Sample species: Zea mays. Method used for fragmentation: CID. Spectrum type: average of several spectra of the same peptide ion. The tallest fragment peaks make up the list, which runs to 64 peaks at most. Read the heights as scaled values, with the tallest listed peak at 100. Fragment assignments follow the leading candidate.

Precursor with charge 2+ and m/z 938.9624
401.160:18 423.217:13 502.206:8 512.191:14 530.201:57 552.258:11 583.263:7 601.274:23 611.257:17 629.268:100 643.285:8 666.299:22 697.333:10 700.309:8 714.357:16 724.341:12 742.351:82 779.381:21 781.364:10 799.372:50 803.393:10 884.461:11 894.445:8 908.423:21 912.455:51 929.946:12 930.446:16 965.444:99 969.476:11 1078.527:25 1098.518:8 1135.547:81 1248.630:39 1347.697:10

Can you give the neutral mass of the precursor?
Take the m/z, subtract 1.00728, multiply what remains by 2, and you get 1875.910 Da.

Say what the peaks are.
401.160 is b4; 423.217 is y3; 502.206 is a5; 512.191 is b5-H2O; 530.201 is b5; 552.258 is y4; 601.274 is a6; 611.257 is b6-H2O; 629.268 is b6; 666.299 is y5; 714.357 is a7; 724.341 is b7-H2O; 742.351 is b7; 779.381 is y6; 781.364 is b8-H2O; 799.372 is b8; 803.393 is y14++; 884.461 is a9; 894.445 is b9-H2O; 908.423 is y7; 912.455 is b9; 929.946 is precursor-H2O++; 930.446 is precursor-H2O++ iso1; 965.444 is y8; 969.476 is b10; 1078.527 is y9; 1098.518 is b11; 1135.547 is y10; 1248.630 is y11; 1347.697 is y12

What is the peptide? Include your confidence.
N[Deamidated]GVEEVLGLGELNEFEK
ID confidence: 0.99

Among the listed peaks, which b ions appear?
b4, b5, b6, b7, b8, b9, b10 and b11.

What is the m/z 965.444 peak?
Ion: y8. m/z: 965.444. Corresponds to the last 8 residues (GELNEFEK), charge 1+.

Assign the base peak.
m/z 629.268 represents b6, namely the first 6 residues (NGVEEV), charge 1+.

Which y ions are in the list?
y3, y4, y5, y6, y7, y8, y9, y10, y11, y12 and y14.